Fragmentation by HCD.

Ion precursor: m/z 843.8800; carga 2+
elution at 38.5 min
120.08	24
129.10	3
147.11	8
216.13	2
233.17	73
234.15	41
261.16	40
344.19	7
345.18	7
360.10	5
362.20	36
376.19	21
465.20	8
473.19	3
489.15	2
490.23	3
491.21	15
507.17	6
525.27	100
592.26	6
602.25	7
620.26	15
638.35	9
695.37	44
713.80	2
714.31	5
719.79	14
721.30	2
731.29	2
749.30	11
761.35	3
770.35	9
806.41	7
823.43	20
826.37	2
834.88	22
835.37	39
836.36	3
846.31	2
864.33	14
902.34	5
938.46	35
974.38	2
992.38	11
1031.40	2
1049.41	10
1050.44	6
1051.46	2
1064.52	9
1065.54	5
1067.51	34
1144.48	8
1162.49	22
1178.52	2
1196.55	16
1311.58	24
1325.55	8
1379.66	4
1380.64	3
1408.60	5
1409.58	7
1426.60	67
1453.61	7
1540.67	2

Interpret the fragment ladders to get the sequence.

The precursor ion at m/z 843.8800 carries charge 2+, so its neutral mass is 1685.745 Da.

y series, C-terminal residue first, counted from water plus a proton (19.018):
y1 147.11: +128.09 = K
y2 234.15: +87.04 = S
y3 362.20: +128.05 = Q
y4 525.27: +163.07 = Y
y5 638.35: +113.08 = L/I
y6 695.37: +57.02 = G
y7 823.43: +128.06 = Q
y8 938.46: +115.03 = D
y9 1067.51: +129.05 = E
y10 1196.55: +129.04 = E
y11 1311.58: +115.03 = D
y12 1426.60: +115.02 = D
MH+ - last y ion: 260.15 = a gap consistent with F + L/I

b ladder from the N-terminus, baseline proton = 1.007:
b2 261.16: +260.15 = a gap consistent with F + L/I
b3 376.19: +115.03 = D
b4 491.21: +115.02 = D
b5 620.26: +129.05 = E
b6 749.30: +129.04 = E
b7 864.33: +115.03 = D
b8 992.38: +128.05 = Q
b9 1049.41: +57.03 = G
b10 1162.49: +113.08 = L/I
b11 1325.55: +163.06 = Y
b12 1453.61: +128.06 = Q
Spacing between the final b ion and MH+ minus water: 215.13 = a gap consistent with K + S

Partial sequence: {260.15}DDEEDQGLYQSK. I and L are not distinguished.

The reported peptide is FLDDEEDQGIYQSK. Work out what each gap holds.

Gap 260.15 -> FL (260.152)
Its calculated mass is 1685.742 Da, and the precursor gives 1685.745.

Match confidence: 99%
Assignments:
120.08  imm. F
129.10  y1-H2O
147.11  y1
216.13  y2-H2O
233.17  a2
234.15  y2
261.16  b2
344.19  y3-H2O
345.18  y3-NH3
360.10  DDE internal
362.20  y3
376.19  b3
489.15  DDEE internal
491.21  b4
525.27  y4
592.26  a5
602.25  b5-H2O
620.26  b5
638.35  y5
695.37  y6
713.80  y12 2+
731.29  b6-H2O
749.30  b6
761.35  y13-H2O 2+
770.35  y13 2+
806.41  y7-NH3
823.43  y7
834.88  precursor-H2O 2+
835.37  precursor-NH3 2+
846.31  b7-H2O
864.33  b7
938.46  y8
974.38  b8-H2O
992.38  b8
1031.40  b9-H2O
1049.41  b9
1067.51  y9
1144.48  b10-H2O
1162.49  b10
1178.52  y10-H2O
1196.55  y10
1311.58  y11
1325.55  b11
1408.60  y12-H2O
1409.58  y12-NH3
1426.60  y12
1453.61  b12
1540.67  b13